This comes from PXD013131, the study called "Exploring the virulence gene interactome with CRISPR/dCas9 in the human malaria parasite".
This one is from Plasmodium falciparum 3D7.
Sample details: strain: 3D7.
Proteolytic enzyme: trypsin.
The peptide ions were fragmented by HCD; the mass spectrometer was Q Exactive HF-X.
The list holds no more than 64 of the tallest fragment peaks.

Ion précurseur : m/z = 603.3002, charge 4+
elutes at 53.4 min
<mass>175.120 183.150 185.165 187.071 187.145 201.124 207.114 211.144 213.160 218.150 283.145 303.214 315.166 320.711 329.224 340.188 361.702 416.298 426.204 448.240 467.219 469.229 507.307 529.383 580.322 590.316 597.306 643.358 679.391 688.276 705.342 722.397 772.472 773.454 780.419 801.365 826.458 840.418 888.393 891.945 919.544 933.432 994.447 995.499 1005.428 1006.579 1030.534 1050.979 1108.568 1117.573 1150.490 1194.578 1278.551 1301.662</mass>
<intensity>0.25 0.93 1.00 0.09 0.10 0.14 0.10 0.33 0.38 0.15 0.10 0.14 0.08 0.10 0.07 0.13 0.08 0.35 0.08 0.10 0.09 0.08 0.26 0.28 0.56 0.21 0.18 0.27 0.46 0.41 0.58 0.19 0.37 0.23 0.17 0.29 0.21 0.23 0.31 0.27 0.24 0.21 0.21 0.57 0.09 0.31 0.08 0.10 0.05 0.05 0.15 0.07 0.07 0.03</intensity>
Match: LVPLEEYEDKEDIDSQGFRK
Est. probability: 0.90
Lower-ranked matches: none
Monoisotopic mass: 2409.1700 Da; Error: +0.7 ppm; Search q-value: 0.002; From protein: Uncharacterized protein (PF3D7_0828300, Q8IBB4); Species: Plasmodium falciparum; Order not shown by the fragments: L1-V2, E5-K10, E11-D14, S15-Q16, G17-F18, R19-K20
Annotation:
  185.17 a2
  213.16 b2
  303.21 y2
  361.70 y6++
  507.31 y4
  722.40 y6
  994.45 y16++
  1050.98 y17++
  1194.58 y10